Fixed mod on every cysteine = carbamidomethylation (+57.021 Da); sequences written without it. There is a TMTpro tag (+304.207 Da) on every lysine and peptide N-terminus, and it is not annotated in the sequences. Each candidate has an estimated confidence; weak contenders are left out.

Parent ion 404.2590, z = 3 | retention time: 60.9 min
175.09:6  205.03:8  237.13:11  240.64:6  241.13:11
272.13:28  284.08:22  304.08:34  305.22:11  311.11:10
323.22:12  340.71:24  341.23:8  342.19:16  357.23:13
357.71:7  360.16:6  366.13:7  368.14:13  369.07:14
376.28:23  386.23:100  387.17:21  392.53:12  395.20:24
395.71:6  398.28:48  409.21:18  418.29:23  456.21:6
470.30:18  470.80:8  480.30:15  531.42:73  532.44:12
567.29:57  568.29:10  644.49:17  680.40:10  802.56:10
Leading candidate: LILSAHPR - 0.99
Mods: only the fixed ones
Chemical formula: C49[13C]7H96N14[15N]2O13
Error: +2.8 ppm
Intensity explained: 55%
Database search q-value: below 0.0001
Source protein: tRNA nucleotidyltransferase (KY5_4047c, A0A291QC85)
Residues: 228-235
Protein's organism: Streptomyces formicae
Precursor neutral mass: 1209.755 Da
Order not shown by the fragments: none
Marked peaks:
175.09:6 [y1]  205.03:8 [y3++]  237.13:11 [?]  240.64:6 [?]  241.13:11 [y4++]
272.13:28 [y2]  284.08:22 [y5++]  304.08:34 [?]  305.22:11 [?]  311.11:10 [?]
323.22:12 [?]  340.71:24 [y6++]  341.23:8 [?]  342.19:16 [?]  357.23:13 [b4-H2O++]
357.71:7 [?]  360.16:6 [?]  366.13:7 [b4++]  368.14:13 [?]  369.07:14 [?]
376.28:23 [?]  386.23:100 [?]  387.17:21 [?]  392.53:12 [?]  395.20:24 [?]
395.71:6 [?]  398.28:48 [precursor-H2O+++]  409.21:18 [y3]  418.29:23 [b1]  456.21:6 [?]
470.30:18 [b6++]  470.80:8 [?]  480.30:15 [y4]  531.42:73 [b2]  532.44:12 [b2 iso1]
567.29:57 [y5]  568.29:10 [y5 iso1]  644.49:17 [b3]  680.40:10 [y6]  802.56:10 [b5]

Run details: In terms of species, the sample is from Streptomyces formicae. Experimental condition: material: whole-cell biomass; medium: SFM agar; time: 5 days growth. Proteins were digested with trypsin. Instrument = Orbitrap Eclipse; fragmentation = CID. Expect fragment mass errors of up to 0.5 m/z.